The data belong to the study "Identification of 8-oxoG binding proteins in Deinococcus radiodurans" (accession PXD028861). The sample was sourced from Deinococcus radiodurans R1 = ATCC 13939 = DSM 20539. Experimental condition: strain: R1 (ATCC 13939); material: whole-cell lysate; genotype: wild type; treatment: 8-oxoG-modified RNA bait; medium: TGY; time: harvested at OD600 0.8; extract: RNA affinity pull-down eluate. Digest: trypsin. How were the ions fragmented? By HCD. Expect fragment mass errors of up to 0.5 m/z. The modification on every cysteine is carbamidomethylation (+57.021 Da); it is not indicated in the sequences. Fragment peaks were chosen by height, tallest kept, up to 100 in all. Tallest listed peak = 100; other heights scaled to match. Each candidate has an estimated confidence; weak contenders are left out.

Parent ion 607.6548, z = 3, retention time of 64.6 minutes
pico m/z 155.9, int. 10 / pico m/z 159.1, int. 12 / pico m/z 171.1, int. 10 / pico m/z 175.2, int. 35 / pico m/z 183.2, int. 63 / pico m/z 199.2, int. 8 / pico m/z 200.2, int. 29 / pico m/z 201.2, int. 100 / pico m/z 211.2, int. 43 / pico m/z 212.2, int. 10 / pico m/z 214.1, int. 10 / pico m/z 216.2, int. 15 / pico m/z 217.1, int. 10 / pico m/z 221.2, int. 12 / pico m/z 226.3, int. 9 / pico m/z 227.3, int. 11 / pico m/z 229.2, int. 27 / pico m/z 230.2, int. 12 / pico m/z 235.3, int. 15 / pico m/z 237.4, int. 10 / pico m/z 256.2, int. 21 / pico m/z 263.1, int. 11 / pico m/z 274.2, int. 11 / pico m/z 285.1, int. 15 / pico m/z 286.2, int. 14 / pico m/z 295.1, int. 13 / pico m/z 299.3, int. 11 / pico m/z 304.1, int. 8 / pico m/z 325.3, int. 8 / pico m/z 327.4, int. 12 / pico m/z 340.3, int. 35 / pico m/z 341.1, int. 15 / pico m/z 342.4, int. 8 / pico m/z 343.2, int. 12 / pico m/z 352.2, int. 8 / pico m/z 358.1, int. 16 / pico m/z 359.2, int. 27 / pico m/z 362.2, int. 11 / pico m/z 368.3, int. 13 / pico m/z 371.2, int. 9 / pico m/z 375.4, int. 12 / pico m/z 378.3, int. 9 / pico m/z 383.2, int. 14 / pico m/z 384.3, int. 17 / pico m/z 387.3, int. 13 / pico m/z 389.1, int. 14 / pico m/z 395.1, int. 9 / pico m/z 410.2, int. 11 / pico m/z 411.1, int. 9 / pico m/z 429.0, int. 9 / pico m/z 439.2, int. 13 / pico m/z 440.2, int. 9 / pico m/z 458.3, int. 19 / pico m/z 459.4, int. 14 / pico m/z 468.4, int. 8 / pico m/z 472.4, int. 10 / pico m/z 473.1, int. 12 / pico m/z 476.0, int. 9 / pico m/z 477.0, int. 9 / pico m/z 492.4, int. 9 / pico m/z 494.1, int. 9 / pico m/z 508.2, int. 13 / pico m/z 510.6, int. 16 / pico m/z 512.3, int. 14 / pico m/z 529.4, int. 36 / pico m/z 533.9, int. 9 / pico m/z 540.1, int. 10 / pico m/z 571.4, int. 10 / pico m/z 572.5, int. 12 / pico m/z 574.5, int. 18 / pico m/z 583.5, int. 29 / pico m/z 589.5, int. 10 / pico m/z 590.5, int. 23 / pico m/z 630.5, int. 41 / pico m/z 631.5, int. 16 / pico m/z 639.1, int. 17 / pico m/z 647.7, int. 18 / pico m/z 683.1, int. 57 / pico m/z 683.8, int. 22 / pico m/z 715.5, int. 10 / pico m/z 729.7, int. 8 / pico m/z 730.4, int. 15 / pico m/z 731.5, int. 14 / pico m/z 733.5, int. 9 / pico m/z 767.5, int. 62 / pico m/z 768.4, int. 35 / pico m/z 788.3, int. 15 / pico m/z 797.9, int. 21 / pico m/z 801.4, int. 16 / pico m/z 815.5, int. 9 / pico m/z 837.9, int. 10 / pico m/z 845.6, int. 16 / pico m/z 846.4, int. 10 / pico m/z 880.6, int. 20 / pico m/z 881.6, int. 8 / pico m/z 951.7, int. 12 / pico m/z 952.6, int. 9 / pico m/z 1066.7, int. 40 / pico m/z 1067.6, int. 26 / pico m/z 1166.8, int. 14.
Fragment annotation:
175.2: y1 +R
359.2: y3 +PS
472.4: y4 +L
529.4: y5 +G
630.5: y6 +T
767.5: y7 +H
880.6: y8 +L
951.7: y9 +A
1066.7: y10 +D
533.9: y10^2+
583.5: y11^2+ +V
647.7: y12^2+ +Q
683.1: y13^2+ +A
229.2: b2 +EV
211.2: b2-H2O
340.3: b3-H2O
201.2: a2
631.5: y6 isotope
768.4: y7 isotope
881.6: y8 isotope
952.6: y9 isotope
1067.6: y10 isotope
Likeliest peptide: EVEVAQVDALHTGLPSR
Confidence: 99%
Other possibilities: n/a
PTMs: none; Calculated monoisotopic mass: 1819.9428 Da; Precursor mass error: -0.1 ppm; Bonds covered: 13 of 16; From protein: Ribosomal RNA large subunit methyltransferase K/L-like methyltransferase domain-containing protein (DR_1669, Q9RTT7); Protein positions: 270-286; Organism: Deinococcus radiodurans; Precursor neutral mass: 1819.943 Da